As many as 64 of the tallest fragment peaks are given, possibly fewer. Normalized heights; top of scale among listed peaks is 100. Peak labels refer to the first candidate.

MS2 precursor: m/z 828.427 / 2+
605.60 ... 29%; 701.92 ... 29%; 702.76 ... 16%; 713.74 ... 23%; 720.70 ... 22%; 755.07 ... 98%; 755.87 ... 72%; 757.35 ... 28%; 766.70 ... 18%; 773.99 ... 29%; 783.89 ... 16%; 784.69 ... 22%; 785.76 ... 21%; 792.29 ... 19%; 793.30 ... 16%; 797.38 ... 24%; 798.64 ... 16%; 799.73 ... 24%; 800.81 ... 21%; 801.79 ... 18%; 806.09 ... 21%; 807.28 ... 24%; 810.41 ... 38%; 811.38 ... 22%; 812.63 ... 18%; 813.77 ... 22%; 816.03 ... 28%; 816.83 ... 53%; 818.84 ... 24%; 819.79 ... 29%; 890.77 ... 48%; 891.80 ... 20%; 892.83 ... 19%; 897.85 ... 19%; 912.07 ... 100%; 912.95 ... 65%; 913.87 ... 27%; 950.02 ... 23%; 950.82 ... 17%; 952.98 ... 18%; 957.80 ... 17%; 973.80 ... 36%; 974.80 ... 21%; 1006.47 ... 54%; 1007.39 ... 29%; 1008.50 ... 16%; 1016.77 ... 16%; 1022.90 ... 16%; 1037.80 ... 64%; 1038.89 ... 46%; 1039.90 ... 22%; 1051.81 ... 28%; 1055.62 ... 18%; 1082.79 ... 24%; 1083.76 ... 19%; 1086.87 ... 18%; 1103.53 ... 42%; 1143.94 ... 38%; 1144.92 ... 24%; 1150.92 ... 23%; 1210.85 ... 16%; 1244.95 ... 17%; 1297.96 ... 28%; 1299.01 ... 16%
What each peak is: y5 (605.60), y6 (720.70), b6 (766.70), precursor-H2O^2 (819.79), y8 (890.77), y8 isotope (891.80), y9 (1037.80), y9 isotope (1038.89), b9 (1051.81), y10 (1150.92), y11 (1297.96), y11 isotope (1299.01)
Best hit: KDDFIFGLDFVSPR
Conf.: 90%
Mods: none | Intensity explained: 20% | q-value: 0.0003 | Order not fixed by the main ion series: K1-D3, G7-L8, F10-R14

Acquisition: The sample was sourced from Selaginella moellendorffii. The sample: run type: fraction series; material: green tissue; extract: native protein extract, size exclusion chromatography; fraction: SEC fraction 26. Proteins were proteolysed with trypsin. MS used: Orbitrap Fusion Lumos. The fragment scans are low resolution (about ±0.5 m/z).